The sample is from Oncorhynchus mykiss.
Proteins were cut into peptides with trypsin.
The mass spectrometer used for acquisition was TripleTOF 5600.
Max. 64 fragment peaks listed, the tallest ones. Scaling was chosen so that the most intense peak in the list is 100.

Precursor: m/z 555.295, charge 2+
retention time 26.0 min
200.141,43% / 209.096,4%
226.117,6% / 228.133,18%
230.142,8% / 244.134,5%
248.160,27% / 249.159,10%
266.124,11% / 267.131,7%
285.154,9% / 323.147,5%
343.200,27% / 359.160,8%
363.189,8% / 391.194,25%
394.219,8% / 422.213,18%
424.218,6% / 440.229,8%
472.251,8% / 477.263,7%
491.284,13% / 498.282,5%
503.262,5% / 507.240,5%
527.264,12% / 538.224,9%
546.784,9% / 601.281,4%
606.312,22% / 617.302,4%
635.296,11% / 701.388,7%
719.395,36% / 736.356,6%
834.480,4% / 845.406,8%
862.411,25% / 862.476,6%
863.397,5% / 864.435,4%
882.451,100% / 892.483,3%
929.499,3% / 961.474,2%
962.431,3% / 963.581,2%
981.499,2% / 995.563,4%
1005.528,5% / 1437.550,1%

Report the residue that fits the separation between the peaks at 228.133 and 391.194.
Taking the difference yields 163.061, in agreement with tyrosine (Y), residue mass 163.063.

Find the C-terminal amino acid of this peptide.
That is lysine (K).

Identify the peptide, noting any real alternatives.
NLYIDKDTK (confident, 99%)

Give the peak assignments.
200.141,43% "a2" / 209.096,4% "?"
226.117,6% "?" / 228.133,18% "b2"
230.142,8% "?" / 244.134,5% "?"
248.160,27% "y2" / 249.159,10% "?"
266.124,11% "?" / 267.131,7% "?"
285.154,9% "?" / 323.147,5% "?"
343.200,27% "?" / 359.160,8% "?"
363.189,8% "y3" / 391.194,25% "b3"
394.219,8% "?" / 422.213,18% "?"
424.218,6% "?" / 440.229,8% "?"
472.251,8% "?" / 477.263,7% "?"
491.284,13% "y4" / 498.282,5% "y8(2+)"
503.262,5% "?" / 507.240,5% "?"
527.264,12% "?" / 538.224,9% "?"
546.784,9% "precursor-NH3(2+)" / 601.281,4% "?"
606.312,22% "y5" / 617.302,4% "?"
635.296,11% "?" / 701.388,7% "y6-H2O"
719.395,36% "y6" / 736.356,6% "?"
834.480,4% "?" / 845.406,8% "b7-NH3"
862.411,25% "?" / 862.476,6% "?"
863.397,5% "?" / 864.435,4% "y7-H2O"
882.451,100% "y7" / 892.483,3% "?"
929.499,3% "?" / 961.474,2% "?"
962.431,3% "?" / 963.581,2% "?"
981.499,2% "?" / 995.563,4% "?"
1005.528,5% "?" / 1437.550,1% "?"

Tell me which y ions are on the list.
y2, y3, y4, y5, y6, y7 and y8.